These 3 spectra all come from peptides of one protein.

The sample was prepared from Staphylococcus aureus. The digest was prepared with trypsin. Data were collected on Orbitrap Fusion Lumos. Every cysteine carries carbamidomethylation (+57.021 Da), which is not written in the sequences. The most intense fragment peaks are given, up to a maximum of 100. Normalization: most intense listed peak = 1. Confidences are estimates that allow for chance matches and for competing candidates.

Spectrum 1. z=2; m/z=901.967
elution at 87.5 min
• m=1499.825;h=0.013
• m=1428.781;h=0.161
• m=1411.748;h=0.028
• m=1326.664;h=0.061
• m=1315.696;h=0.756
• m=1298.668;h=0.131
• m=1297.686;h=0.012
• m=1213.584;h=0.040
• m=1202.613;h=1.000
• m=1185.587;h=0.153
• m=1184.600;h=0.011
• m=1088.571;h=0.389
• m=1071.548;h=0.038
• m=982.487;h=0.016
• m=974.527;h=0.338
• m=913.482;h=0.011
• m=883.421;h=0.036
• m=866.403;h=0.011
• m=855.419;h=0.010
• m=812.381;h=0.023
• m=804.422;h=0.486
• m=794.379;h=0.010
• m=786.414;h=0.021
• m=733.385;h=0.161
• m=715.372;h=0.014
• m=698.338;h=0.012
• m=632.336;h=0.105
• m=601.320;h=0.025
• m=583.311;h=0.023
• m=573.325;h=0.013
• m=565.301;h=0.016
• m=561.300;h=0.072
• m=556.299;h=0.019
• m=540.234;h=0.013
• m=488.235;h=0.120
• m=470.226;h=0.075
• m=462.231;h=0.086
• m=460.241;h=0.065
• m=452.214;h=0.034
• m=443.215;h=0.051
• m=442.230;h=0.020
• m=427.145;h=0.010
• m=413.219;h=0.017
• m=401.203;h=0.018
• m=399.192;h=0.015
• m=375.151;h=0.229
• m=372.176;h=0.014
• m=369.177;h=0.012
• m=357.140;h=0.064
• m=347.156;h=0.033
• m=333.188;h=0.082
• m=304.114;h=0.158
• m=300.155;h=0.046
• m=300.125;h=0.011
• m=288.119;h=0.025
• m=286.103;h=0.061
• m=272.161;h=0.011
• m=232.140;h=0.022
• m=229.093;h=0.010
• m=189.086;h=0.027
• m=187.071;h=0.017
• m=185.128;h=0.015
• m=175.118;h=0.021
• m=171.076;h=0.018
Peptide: STDALLNNAVATAVETGR (secure, 99%)
Marked peaks: 171.076: b2-H2O | 175.118: y1 | 185.128: AL internal | 187.071: DA internal | 189.086: b2 | 229.093: NN internal | 232.140: y2 | 272.161: VAT internal | 286.103: b3-H2O | 288.119: TDA internal | 300.155: DAL internal | 304.114: b3 | 333.188: y3 | 347.156: a4 | 357.140: b4-H2O | 375.151: b4 | 401.203: TDAL internal | 460.241: a5 | 462.231: y4 | 470.226: b5-H2O | 488.235: b5 | 561.300: y5 | 573.325: a6 | 583.311: b6-H2O | 601.320: b6 | 632.336: y6 | 698.338: b7-NH3 | 733.385: y7 | 786.414: y8-H2O | 804.422: y8 | 812.381: b8-NH3 | 883.421: b9-NH3 | 974.527: y10 | 982.487: b10-NH3 | 1071.548: y11-NH3 | 1088.571: y11 | 1184.600: y12-H2O | 1185.587: y12-NH3 | 1202.613: y12 | 1297.686: y13-H2O | 1298.668: y13-NH3 | 1315.696: y13 | 1411.748: y14-NH3 | 1428.781: y14 | 1499.825: y15

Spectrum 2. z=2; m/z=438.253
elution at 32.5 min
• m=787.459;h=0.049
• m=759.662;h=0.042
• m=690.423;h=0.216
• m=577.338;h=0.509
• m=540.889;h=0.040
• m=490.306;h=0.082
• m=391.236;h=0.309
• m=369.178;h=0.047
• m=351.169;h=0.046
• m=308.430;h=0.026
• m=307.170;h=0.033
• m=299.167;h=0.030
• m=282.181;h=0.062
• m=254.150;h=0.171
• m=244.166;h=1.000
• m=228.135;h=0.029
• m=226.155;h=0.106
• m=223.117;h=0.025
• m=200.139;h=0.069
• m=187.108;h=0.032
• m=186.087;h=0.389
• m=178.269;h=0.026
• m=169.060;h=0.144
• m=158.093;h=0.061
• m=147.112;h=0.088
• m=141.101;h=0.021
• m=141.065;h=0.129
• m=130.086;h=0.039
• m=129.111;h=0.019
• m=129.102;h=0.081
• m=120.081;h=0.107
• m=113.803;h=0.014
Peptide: ANISVFPK (secure, 99%)
Marked peaks: 120.081: imm(F) | 129.102: y1-H2O | 130.086: y1-NH3 | 147.112: y1 | 158.093: a2 | 169.060: b2-NH3 | 186.087: b2 | 187.108: SV internal | 200.139: NI-CO internal | 226.155: y2-H2O | 228.135: NI internal | 244.166: y2 | 299.167: b3 | 369.178: b4-NH3 | 391.236: y3 | 490.306: y4 | 577.338: y5 | 690.423: y6

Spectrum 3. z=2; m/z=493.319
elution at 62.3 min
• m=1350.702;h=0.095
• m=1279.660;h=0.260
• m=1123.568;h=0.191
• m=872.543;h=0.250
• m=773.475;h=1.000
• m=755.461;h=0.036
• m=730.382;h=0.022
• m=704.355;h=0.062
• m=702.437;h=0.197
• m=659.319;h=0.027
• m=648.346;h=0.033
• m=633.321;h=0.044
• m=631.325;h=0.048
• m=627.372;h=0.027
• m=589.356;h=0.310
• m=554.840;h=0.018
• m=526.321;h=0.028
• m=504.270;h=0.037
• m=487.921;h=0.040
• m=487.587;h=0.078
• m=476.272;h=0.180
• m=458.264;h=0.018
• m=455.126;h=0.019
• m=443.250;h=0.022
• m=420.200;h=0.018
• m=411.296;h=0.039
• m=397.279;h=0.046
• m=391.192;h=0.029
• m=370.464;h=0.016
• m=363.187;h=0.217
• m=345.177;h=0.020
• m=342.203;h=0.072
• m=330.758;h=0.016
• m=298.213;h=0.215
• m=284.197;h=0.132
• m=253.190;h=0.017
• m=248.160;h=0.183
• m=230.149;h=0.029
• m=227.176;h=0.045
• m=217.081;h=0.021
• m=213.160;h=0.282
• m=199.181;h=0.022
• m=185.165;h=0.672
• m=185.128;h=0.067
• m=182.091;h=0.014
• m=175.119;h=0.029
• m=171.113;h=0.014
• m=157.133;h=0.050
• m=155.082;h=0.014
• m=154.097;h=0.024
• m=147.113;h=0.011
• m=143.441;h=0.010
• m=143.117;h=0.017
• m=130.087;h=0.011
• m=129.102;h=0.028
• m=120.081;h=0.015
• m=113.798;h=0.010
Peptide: IVAILLDTK (secure, 99%)
Marked peaks: 129.102: y1-H2O | 130.087: y1-NH3 | 143.117: VA-CO internal | 147.113: y1 | 157.133: AI-CO internal | 171.113: VA internal | 185.128: AI internal | 185.165: a2 | 199.181: IL-CO internal | 213.160: b2 | 217.081: DT internal | 227.176: IL internal | 230.149: y2-H2O | 248.160: y2 | 284.197: b3 | 298.213: AIL internal | 342.203: LLD internal | 345.177: y3-H2O | 363.187: y3 | 397.279: b4 | 411.296: AILL internal | 443.250: LLDT internal | 458.264: y4-H2O | 476.272: y4 | 589.356: y5 | 702.437: y6 | 755.461: y7-H2O | 773.475: y7 | 872.543: y8

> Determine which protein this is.
Pyruvate kinase (pyk, Q99TG5).

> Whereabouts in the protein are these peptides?
IVAILLDTK (60-68), ANISVFPK (212-219), STDALLNNAVATAVETGR (426-443).

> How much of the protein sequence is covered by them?
Sequence coverage is 6% (35 of 585 residues).